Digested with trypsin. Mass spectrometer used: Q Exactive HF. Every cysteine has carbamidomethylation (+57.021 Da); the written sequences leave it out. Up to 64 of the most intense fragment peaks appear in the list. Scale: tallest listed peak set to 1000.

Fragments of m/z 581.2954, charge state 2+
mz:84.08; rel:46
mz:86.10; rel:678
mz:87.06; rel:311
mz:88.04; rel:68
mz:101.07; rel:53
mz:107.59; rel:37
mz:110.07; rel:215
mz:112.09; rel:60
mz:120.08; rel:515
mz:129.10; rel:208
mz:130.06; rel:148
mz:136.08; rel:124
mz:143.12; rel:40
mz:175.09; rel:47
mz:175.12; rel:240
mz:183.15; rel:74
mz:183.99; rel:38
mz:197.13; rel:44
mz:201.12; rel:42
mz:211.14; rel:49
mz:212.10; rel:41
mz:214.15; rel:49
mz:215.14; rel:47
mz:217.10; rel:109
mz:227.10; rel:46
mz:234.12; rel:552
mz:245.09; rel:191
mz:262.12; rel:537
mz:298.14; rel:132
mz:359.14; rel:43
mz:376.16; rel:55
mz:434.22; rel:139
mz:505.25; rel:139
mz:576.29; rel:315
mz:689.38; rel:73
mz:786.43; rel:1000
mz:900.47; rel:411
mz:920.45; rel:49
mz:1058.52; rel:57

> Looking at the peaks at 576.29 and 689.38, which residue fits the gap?
Subtraction gives 113.09, which matches the residue mass of leucine or isoleucine (L/I) (113.08).

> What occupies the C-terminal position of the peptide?
R = arginine.

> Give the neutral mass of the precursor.
Take the m/z, subtract 1.00728, multiply what remains by 2, and you get 1160.576 Da.

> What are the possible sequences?
  NFNPLAAMAGR: confident

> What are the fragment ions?
mz,ion
86.10,imm L/I
87.06,a1+
112.09,imm R-NH3
120.08,imm F
175.12,y1+
183.15,internal PL-CO
211.14,internal PL
212.10,internal NP
234.12,a2+
245.09,b2-NH3+
262.12,b2+
359.14,b3-NH3+
376.16,b3+
434.22,y4+
505.25,y5+
576.29,y6+
689.38,y7+
786.43,y8+
900.47,y9+

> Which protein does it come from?
Lipoprotein (RSA3_11780, A0A147F627, Microbacterium testaceum), residues 196 to 206; number of other genes with the same peptide: 3.

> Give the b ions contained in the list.
b2 and b3.